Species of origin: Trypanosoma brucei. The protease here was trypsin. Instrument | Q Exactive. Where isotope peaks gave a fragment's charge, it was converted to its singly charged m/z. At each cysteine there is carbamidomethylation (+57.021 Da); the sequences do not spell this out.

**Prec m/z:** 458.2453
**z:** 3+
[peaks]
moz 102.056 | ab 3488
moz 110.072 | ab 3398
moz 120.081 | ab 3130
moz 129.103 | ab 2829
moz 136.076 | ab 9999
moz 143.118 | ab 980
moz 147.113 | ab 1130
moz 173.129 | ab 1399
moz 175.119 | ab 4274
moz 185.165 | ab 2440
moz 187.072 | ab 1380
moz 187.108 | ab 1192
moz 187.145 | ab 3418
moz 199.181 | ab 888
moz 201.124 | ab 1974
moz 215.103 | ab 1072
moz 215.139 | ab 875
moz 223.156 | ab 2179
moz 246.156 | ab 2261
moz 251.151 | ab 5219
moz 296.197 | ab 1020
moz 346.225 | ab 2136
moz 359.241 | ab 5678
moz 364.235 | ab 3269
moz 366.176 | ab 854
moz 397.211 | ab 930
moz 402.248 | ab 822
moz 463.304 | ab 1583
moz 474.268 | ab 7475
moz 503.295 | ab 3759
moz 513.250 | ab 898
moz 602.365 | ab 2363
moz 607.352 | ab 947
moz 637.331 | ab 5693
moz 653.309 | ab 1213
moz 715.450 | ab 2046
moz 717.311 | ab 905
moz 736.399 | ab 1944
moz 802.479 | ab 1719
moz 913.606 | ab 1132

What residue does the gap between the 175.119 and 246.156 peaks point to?
Between the peaks lies a gap of 71.037, matching alanine (A), for which the residue mass is 71.037.

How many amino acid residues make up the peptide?
Peptide length = 12 residues.

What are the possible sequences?
HLIVSGEYDIAR (near certain)

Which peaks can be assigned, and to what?
102.056 = Imm-E; 110.072 = Imm-H; 136.076 = Imm-Y; 175.119 = y1+; 187.072 = int GE; 187.108 = int VS; 223.156 = a2+; 246.156 = y2+; 251.151 = b2+; 346.225 = b3-H2O+; 359.241 = y3+; 364.235 = b3+; 463.304 = b4+; 474.268 = y4+; 607.352 = b6+; 637.331 = y5+; 736.399 = b7+

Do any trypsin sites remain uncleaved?
None present.

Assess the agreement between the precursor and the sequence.
The theoretical m/z is 458.2455, which gives an error of -0.4 ppm.

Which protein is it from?
Uncharacterized protein (Tb09.211.0690, Q38E88), residues 241 to 252.